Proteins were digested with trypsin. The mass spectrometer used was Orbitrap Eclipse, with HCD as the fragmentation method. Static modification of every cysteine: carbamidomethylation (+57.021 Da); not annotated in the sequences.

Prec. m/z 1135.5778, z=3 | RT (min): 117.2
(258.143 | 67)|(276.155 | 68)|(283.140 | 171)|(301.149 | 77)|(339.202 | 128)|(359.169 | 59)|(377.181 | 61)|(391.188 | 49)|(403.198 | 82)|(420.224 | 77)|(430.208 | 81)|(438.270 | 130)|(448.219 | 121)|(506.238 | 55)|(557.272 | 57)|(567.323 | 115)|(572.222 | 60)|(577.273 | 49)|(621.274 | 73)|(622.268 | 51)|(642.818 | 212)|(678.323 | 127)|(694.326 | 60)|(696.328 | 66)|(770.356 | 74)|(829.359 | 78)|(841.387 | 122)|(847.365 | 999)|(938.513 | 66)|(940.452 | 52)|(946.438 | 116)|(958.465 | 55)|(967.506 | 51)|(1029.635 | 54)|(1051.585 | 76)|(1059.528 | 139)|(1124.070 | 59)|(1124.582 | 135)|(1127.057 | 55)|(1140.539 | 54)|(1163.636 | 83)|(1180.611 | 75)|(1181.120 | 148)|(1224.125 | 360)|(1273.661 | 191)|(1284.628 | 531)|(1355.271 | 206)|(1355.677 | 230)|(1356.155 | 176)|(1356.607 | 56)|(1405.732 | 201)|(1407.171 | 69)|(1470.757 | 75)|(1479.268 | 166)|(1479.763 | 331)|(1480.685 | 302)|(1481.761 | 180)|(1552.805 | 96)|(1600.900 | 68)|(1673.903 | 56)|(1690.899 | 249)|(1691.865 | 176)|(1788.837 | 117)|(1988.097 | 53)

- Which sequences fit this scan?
  AASAFFTYVSLNQEGKPLPVPQLVPETEDEK
Estimated confidence: very strong, 99%

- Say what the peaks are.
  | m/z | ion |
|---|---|
| 847.365 | y7 |
| 1284.628 | y11 |
| 1224.125 | y22++ |
| 1479.763 | y26++ 13C |
| 1690.899 | y15 |
| 642.818 | y11++ |
| 1405.732 | y25++ |
| 1273.661 | y23++ |
| 283.140 | b4-H2O |
| 1479.268 | y26++ |
| 1181.120 | y21++ 13C |
| 1059.528 | y9 |
| 438.270 | int. VPQL |
| 339.202 | int. PQL |
| 678.323 | b7-H2O |
| 841.387 | b8-H2O |
| 448.219 | b5 |
| 946.438 | y8 |
| 1552.805 | y27++ |
| 430.208 | b5-H2O |
| 829.359 | y7-H2O |
| 301.149 | b4 |
| 420.224 | a5 |
| 1470.757 | y26-NH3++ |
| 1180.611 | y21++ |
| 621.274 | y5 |
| 276.155 | y2 |
| 258.143 | y2-H2O |
| 696.328 | b7 |
| 938.513 | y17++ |
| 377.181 | int. ASAF |
| 572.222 | int. PETED |
| 1124.070 | y20++ |
| 958.465 | b9 |
| 940.452 | b9-H2O |
| 577.273 | b6-H2O |
| 391.188 | y3 |